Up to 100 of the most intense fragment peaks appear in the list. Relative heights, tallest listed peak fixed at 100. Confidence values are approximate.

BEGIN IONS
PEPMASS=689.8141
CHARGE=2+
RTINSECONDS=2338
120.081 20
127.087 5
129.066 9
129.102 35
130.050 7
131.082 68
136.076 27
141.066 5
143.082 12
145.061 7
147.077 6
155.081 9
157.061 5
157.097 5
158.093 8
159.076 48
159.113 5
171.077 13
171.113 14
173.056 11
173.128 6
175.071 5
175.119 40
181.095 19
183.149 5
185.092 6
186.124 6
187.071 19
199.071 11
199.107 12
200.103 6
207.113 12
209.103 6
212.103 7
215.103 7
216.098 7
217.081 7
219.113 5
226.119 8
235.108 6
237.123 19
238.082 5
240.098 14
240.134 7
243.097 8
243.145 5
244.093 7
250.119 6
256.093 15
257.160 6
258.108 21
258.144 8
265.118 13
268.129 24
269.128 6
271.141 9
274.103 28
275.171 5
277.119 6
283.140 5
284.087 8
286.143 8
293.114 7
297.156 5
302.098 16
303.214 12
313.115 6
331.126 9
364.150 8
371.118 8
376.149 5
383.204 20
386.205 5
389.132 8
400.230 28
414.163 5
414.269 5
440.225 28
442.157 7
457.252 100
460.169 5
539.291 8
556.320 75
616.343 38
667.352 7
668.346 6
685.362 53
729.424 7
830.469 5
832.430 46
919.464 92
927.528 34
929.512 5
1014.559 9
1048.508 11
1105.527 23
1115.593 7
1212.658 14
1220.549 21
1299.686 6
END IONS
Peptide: SADGESFEVGPGAR (confident)
Modifications: none; Calculated mass: 1377.6161 Da; Error: -1.8 ppm; Matched intensity: 65%; Backbone bonds with an ion: 10 of 13; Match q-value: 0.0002; Order not shown by the fragments: S1-A2, P11-A13
Fragment ions: immonium F (120.08), int. GP-CO (127.09), int. GA (129.07), int. VG-CO (129.10), a2 (131.08), b2-H2O (141.07), int. DG-CO (145.06), int. GP (155.08), int. VG (157.10), y1-NH3 (158.09), b2 (159.08), int. DG (173.06), y1 (175.12), int. AD (187.07), int. ES-H2O (199.07), int. SF-CO (207.11), int. GPG (212.10), int. ES (217.08), int. PGA (226.12), int. SF (235.11), int. ADG (244.09), b3-H2O (256.09), b3 (274.10), int. FE (277.12), int. GPGA (283.14), int. DGE-H2O (284.09), int. DGE (302.10), b4-H2O (313.12), b4 (331.13), int. ESF (364.15), y4-NH3 (383.20), int. DGES (389.13), y4 (400.23), y5-NH3 (440.23), b5-H2O (442.16), y5 (457.25), b5 (460.17), y6-NH3 (539.29), y6 (556.32), y7-H2O (667.35), y7 (685.36), y8 (832.43), y9 (919.46), y10 (1048.51), y11 (1105.53), y12 (1220.55)
Probable co-eluting peptide: SSTYEPTSPTSPTLPSEKR/3 at m/z 689.01, with b2 (175.07), y2 (303.21), y5 (616.34), y6 (729.42), y7 (830.47), y8 (927.53), y9 (1014.56), y11 (1212.66), y12 (1299.69)

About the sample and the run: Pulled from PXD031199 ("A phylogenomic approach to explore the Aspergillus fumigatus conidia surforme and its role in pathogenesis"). Peptides were produced with trypsin as the protease. Instrument used: Q Exactive HF.